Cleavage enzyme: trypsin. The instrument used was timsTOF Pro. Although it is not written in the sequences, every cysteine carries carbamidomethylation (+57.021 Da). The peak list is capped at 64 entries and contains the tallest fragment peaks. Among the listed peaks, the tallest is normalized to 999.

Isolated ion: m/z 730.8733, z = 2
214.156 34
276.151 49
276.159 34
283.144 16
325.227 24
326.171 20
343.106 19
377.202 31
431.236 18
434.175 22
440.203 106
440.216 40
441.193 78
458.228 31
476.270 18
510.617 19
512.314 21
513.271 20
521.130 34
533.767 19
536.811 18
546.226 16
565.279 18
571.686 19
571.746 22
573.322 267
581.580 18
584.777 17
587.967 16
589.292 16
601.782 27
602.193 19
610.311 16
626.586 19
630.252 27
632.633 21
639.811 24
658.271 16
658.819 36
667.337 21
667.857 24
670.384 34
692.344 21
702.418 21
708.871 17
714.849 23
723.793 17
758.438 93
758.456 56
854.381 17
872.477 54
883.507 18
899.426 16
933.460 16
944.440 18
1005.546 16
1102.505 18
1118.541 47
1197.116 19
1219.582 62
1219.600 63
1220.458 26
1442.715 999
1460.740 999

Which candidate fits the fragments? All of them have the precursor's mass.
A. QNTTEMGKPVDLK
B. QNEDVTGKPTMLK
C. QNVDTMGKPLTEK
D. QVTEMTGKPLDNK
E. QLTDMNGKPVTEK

E.

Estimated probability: 99%
Fragment ions:
214.156,a2
276.159,y2
326.171,b3-17
377.202,y3
440.216,b4-18
441.193,b4-17
458.228,b4
476.270,y4
533.767,b10-18(2+)
573.322,y5
584.777,b11-17(2+)
601.782,y11-17(2+)
610.311,y11(2+)
758.438,y7
872.477,y8
1118.541,y10
1219.600,y11
1460.740,prec